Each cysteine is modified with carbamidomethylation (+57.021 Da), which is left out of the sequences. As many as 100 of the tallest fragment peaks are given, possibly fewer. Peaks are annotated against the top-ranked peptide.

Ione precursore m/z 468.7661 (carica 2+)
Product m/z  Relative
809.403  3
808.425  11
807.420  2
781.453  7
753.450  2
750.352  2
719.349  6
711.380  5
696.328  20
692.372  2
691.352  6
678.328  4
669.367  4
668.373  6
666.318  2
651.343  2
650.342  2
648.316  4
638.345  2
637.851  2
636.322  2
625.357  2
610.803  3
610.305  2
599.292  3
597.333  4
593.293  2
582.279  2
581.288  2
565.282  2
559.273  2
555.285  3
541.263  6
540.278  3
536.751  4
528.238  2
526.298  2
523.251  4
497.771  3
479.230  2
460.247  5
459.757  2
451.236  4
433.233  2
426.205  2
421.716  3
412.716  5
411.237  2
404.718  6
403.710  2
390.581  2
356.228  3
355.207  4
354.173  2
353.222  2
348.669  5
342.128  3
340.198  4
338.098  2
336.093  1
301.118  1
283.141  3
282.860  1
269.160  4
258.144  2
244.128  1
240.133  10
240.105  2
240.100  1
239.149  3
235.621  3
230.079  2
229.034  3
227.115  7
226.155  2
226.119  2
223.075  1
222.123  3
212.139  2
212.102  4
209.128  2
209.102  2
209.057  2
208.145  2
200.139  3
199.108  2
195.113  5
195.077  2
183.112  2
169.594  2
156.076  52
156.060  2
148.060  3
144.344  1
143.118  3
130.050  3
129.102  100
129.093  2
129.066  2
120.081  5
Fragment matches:
- y1, 156.076
- y8, 808.425
- int. ASV-H2O, 240.133
- b8, 781.453
- b7, 668.373
- y8++, 404.718
- y7, 711.380
- p-NH3++, 460.247
- b6, 597.333
- y2, 269.160
- b3, 340.198
- int. PNASVA, 540.278
- int. PNA, 283.141
- int. ASV, 258.144
- y5, 526.298
- b7-NH3, 651.343
- b2-NH3, 209.128
- b2, 226.155
- p-H2O++, 459.757
- b4, 411.237
- b2-H2O, 208.145
First choice: KPNASVALH, probability 0.99
Modified residues: none | Source protein: 26S proteasome regulatory subunit 6B (PSMC4, P43686) | Position in protein: 125-133 | Taxon: Homo sapiens | Neutral mass: 935.518 Da

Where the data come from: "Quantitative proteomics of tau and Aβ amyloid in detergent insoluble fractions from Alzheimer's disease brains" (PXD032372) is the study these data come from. organism=Homo sapiens. Experimental condition: material: frontal cortex; clinical group: Alzheimer's disease. The peptides come from proteins digested with Lys-N. The measurements used Orbitrap Eclipse as the mass spectrometer and HCD for fragmentation.